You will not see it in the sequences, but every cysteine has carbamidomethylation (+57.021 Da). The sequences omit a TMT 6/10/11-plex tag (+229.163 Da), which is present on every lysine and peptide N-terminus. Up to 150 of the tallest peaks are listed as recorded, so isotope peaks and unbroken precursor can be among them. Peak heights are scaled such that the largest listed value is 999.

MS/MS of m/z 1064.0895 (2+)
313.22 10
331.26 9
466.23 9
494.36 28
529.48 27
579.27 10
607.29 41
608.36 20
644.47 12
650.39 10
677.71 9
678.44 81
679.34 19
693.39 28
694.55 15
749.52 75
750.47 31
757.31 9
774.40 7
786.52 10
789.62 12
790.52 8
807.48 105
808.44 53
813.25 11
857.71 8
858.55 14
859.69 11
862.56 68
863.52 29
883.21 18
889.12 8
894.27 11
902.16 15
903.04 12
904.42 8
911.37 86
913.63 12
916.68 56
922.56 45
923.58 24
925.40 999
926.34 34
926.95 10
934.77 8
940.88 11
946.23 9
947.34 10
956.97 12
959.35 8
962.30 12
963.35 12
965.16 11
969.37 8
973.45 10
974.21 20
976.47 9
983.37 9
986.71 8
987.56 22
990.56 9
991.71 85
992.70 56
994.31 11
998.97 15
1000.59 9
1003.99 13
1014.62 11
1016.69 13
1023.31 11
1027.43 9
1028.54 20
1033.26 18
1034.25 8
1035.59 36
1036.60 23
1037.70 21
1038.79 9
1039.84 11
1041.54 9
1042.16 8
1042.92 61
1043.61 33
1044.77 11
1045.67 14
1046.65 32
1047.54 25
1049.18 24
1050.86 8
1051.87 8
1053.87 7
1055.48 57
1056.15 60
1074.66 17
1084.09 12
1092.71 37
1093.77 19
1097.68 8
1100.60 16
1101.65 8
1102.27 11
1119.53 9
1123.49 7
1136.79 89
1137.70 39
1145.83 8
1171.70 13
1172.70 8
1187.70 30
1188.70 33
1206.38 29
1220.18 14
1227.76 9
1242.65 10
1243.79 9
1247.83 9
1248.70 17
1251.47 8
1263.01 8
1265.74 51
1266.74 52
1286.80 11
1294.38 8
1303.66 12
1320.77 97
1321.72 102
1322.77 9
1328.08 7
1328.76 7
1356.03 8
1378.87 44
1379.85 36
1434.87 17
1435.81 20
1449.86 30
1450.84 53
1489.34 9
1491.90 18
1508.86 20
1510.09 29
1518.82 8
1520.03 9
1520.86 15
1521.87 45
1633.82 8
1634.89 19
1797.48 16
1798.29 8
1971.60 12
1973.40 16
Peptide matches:
* TYLAALETLDNGKPY [99%]
Theoretical neutral mass: 2126.1665 Da
Precursor mass error: -1.0 ppm
Cleavages seen: 11 of 14
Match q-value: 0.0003
From protein: Aldehyde dehydrogenase, mitochondrial (Aldh2, P11884)
Residues: 119-133
Protein's organism: Rattus norvegicus
Measured neutral mass: 2126.164 Da
Fragment matches:
  693.39 y4+
  807.48 y5+
  922.56 y6+
  1035.59 y7+
  1136.79 y8+
  1265.74 y9+
  1378.87 y10+
  1449.86 y11+
  494.36 b2+
  607.29 b3+
  678.44 b4+
  749.52 b5+
  862.56 b6+
  991.71 b7+
  1092.71 b8+
  1320.77 b10+
  925.40 b13++
  1187.70 b9-H2O+
  1188.70 b9-NH3+
  608.36 b3+ 13C
  679.34 b4+ 13C
  694.55 y4+ 13C
  750.47 b5+ 13C
  808.44 y5+ 13C
  863.52 b6+ 13C
  923.58 y6+ 13C
  992.70 b7+ 13C
  1036.60 y7+ 13C
  1093.77 b8+ 13C
  1137.70 y8+ 13C
  1379.85 y10+ 13C

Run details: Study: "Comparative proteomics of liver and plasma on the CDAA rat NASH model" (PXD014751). Sample source (organism): Rattus norvegicus. Sample conditions: strain: Han Wistar (RjHan:WI); time: 12 weeks on diet; diet: CDAA and CSAA animals mixed in one TMT plex. Protease used: trypsin. The fragmentation method was CID, and the measurements were made on Orbitrap Fusion Lumos. The fragment scans are low resolution (about ±0.5 m/z).